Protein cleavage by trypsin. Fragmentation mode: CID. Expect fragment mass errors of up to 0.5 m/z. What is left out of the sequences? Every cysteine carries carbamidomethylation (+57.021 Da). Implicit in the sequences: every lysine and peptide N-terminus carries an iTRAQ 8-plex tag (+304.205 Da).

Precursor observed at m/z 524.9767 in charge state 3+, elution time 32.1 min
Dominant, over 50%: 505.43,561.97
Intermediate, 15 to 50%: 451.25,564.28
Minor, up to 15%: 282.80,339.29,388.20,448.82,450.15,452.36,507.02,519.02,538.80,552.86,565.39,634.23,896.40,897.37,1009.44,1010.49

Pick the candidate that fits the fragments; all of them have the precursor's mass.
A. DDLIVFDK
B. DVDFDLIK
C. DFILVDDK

It's B: DVDFDLIK.

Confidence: very high, 98%
What each peak is: 451.25 (y1), 564.28 (y2), 282.80 (y2(2+)), 339.29 (y3(2+)), 634.23 (b3), 896.40 (b5), 448.82 (b5(2+)), 1009.44 (b6), 505.43 (b6(2+)), 561.97 (b7(2+)), 552.86 (b7-H2O(2+)), 452.36 (y1 13C), 565.39 (y2 13C), 897.37 (b5 13C), 1010.49 (b6 13C)